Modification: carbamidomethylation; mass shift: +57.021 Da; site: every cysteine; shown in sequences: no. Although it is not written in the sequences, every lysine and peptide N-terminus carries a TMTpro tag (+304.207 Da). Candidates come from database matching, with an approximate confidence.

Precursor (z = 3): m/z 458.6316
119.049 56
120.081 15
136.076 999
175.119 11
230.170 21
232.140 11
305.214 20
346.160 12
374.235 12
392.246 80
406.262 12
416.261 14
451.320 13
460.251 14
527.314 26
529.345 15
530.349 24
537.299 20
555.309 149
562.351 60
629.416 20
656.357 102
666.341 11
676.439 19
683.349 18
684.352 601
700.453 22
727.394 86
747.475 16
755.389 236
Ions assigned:
175.119  y1
416.261  y3
529.345  y4
406.262  b1
562.351  b3
305.214  intact tag
Proposed peptide: TVGLAVLQLR [fairly confident]
Modified residues: only the fixed ones | Formula: C56[13C]7H113N15[15N]2O16 | Theoretical neutral mass: 1372.8727 Da | Share of listed intensity explained: 5% | Bonds covered: 5 of 9 | Protein match: Unc-13 homolog A (Unc13a, A0A8I5ZWH4) | Residues: 1664-1673 | Species: Rattus norvegicus

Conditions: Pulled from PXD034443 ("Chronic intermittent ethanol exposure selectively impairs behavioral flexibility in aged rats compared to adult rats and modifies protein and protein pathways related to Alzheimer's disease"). The sample analysed here came from Rattus norvegicus. Experimental condition: material: hippocampus; time: young adult (8 weeks old at start); tmt mix: ethanol gavage and water gavage rats; fraction: 19. Proteins were digested with trypsin. Recorded on Q Exactive HF.